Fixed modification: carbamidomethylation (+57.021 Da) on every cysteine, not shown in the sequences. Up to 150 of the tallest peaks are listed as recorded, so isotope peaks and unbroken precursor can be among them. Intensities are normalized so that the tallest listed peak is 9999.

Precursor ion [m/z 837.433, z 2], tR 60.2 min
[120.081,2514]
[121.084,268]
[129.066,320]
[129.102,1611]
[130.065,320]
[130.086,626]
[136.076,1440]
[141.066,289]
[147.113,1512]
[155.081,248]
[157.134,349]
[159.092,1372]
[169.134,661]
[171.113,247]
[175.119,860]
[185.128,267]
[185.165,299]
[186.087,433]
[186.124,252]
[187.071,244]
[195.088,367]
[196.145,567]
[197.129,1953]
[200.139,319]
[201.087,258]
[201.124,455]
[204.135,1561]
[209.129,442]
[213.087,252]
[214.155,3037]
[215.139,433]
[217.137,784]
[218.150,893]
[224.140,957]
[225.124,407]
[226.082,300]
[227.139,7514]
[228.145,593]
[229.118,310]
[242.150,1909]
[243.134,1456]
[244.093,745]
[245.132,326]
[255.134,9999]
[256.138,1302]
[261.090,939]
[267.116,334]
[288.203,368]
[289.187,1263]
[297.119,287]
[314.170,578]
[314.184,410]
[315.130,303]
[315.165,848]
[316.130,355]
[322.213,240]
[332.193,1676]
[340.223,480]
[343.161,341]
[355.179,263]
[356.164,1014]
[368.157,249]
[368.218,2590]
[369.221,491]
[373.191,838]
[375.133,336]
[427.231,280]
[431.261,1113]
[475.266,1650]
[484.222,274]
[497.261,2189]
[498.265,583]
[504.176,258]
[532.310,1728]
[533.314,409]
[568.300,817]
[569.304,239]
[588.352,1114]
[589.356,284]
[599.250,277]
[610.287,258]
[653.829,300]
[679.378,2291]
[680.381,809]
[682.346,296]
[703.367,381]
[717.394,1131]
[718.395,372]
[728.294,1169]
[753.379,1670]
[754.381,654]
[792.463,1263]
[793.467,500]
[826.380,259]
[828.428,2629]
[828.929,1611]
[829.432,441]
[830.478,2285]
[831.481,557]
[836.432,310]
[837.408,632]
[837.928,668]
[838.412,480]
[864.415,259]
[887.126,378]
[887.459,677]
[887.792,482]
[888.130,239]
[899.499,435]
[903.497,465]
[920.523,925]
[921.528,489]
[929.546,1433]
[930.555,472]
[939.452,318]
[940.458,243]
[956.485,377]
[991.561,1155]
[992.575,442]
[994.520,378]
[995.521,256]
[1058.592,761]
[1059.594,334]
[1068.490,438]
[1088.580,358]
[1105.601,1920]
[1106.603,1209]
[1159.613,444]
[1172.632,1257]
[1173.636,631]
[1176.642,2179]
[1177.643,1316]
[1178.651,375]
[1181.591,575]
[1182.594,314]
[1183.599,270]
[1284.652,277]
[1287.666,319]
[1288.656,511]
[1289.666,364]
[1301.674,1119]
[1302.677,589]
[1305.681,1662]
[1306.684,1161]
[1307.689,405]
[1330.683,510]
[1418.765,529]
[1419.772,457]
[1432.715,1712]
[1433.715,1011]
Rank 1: QLMENEVLELWAAK 99%
Modifications: none
Molecular formula: C75H120N18O23S
Calculated monoisotopic mass: 1672.8494 Da
Explained intensity: 33%
Cleavages seen: 12 of 13
Source protein: ABC transporter ATP-binding protein (H16_A2382, Q0K944)
Species: Cupriavidus necator
Observed mass: 1672.851 Da
Labelled peaks:
a2: 214.155
precursor-H2O 2+: 828.428
y7: 830.478
b2: 242.150
y12: 1432.715
y4: 475.266
y1-H2O: 129.102
precursor-H2O 2+ isotope: 828.929
y1: 147.113
y8: 929.546
imm. W: 159.092
y3: 289.187
y10: 1172.632
b6-NH3: 728.294
y6: 717.394
y11: 1301.674
y5: 588.352
b3-NH3: 356.164
y12 isotope: 1433.715
b2-H2O: 224.140
y2: 218.150
b3: 373.191
y9: 1058.592
y10 isotope: 1173.636
y1-NH3: 130.086
y11 isotope: 1302.677
b10-H2O: 1181.591
y7 isotope: 831.481
y8 isotope: 930.555
y2-NH3: 201.124
precursor-H2O 2+ 2nd isotope: 829.432
b2-NH3: 225.124
y6 isotope: 718.395
int NEV: 343.161
int MEN: 375.133
y9 isotope: 1059.594
y2-H2O: 200.139
b8-H2O: 939.452
b10-H2O isotope: 1182.594
y5 isotope: 589.356
y11-NH3: 1284.652
b5-NH3: 599.250
b4-H2O: 484.222
b10-H2O 2nd isotope: 1183.599
b3-H2O: 355.179
b7-H2O: 826.380
int MENE: 504.176
b8-H2O isotope: 940.458

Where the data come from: Species of origin: Cupriavidus necator H16. Sample details: strain: H16 (DSM 428); genome: GCA_000009285.2; material: whole cells; setting: chemostat steady state; medium: minimal medium, ammonium limitation (fructose carbon source); dilution rate: 0.20 per hour. Proteins were subjected to digestion with trypsin. Instrument and fragmentation method: Q Exactive HF, HCD.